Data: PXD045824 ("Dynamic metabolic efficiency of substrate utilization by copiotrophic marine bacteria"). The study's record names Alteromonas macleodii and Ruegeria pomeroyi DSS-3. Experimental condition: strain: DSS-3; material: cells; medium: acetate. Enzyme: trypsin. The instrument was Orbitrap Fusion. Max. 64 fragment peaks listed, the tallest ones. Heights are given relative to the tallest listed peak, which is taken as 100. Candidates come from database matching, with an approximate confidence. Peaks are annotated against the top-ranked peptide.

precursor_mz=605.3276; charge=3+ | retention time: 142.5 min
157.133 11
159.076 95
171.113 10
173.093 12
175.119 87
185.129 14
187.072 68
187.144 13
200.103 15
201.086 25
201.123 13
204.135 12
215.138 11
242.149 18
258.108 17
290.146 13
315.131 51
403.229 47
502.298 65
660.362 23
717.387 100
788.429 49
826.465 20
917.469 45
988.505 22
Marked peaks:
175.119  y1+
290.146  y2+
403.229  y3+
502.298  y4+
660.362  y6+
717.387  y7+
788.429  y8+
917.469  y9+
988.505  y10+
187.072  b2+
258.108  b3+
315.131  b4+
826.465  b9+
159.076  a2+
157.133  internal LA-CO
171.113  internal GL
173.093  internal AE-CO
185.129  internal LA
187.144  internal LT-CO
200.103  internal AAG
201.086  internal AE
215.138  internal LT
242.149  internal AGL
Candidate: DAAGLLTLAAEAGSAVIDR - firm
Modifications: none
Molecular formula: C77H132N22O28
Theoretical neutral mass: 1812.9581 Da
Backbone bonds with an ion: 12 of 18
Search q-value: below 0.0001
Source protein: PAN domain protein (SPO0133, Q5LWT4)
Organism: Ruegeria pomeroyi
Order not fixed by the main ion series: D1-A2, L5-A9, S14-A15